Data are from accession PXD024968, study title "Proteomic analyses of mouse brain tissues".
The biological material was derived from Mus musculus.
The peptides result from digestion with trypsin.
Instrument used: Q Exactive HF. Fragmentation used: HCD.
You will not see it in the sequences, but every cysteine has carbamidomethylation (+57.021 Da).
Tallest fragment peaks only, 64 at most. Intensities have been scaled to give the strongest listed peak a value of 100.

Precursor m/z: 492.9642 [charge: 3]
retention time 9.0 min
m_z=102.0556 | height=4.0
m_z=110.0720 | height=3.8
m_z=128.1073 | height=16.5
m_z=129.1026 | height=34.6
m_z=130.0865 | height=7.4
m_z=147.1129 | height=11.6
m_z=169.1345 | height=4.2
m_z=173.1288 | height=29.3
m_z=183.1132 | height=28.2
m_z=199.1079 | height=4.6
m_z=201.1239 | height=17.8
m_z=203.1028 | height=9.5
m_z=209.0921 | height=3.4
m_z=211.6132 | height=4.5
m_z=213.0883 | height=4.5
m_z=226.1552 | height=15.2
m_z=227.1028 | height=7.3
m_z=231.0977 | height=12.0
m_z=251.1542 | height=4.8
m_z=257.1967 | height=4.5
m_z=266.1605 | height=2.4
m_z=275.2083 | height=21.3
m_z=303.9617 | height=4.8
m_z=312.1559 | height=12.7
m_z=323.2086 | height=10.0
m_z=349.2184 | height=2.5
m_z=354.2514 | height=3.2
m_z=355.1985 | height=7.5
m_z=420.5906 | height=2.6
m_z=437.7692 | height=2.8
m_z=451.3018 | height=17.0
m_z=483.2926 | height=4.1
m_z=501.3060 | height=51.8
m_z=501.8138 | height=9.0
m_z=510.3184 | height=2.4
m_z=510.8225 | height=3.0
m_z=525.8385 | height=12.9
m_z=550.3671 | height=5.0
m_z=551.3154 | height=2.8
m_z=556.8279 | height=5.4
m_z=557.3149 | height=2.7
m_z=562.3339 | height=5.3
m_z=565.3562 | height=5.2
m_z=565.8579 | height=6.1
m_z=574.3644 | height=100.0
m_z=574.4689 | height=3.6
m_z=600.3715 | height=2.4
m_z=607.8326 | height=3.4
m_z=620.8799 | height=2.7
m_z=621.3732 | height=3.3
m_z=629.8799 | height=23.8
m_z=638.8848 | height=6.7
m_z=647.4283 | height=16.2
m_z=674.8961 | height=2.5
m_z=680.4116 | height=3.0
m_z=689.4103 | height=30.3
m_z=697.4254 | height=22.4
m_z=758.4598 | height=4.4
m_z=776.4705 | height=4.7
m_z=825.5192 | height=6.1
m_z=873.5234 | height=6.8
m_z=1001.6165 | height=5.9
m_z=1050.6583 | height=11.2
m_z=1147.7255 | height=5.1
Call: VTEPPKKPVPEKK 99%
Modifications: none; Mass error: -0.3 ppm; Share of listed intensity explained: 84%; Protein's organism: Mus musculus; Neutral mass: 1475.871 Da; Residues the ladder does not order: P5-K6, P10-E11
What each peak is:
immonium E	102.0556
y(1)-H2O	129.1026
y(1)-NH3	130.0865
y(1)	147.1129
a(2)	173.1288
b(2)-H2O	183.1132
internal EP-CO	199.1079
b(2)	201.1239
internal TE-CO	203.1028
internal EP-H2O	209.0921
internal TE-H2O	213.0883
internal PK	226.1552
internal EP	227.1028
internal TE	231.0977
y(4)++	251.1542
y(2)-H2O	257.1967
y(2)	275.2083
b(3)-H2O	312.1559
internal PPK	323.2086
y(6)++	349.2184
internal PKK	354.2514
internal PEK	355.1985
internal PPKK	451.3018
y(4)-H2O	483.2926
y(4)	501.3060
y(9)++	525.8385
internal PVPEK	551.3154
y(10)-H2O++	565.3562
y(10)-NH3++	565.8579
y(10)++	574.3644
y(5)	600.3715
y(11)-H2O++	629.8799
y(11)++	638.8848
internal PPKKPV	647.4283
y(12)-H2O++	680.4116
y(12)++	689.4103
y(6)	697.4254
y(7)	825.5192
y(9)	1050.6583
y(10)	1147.7255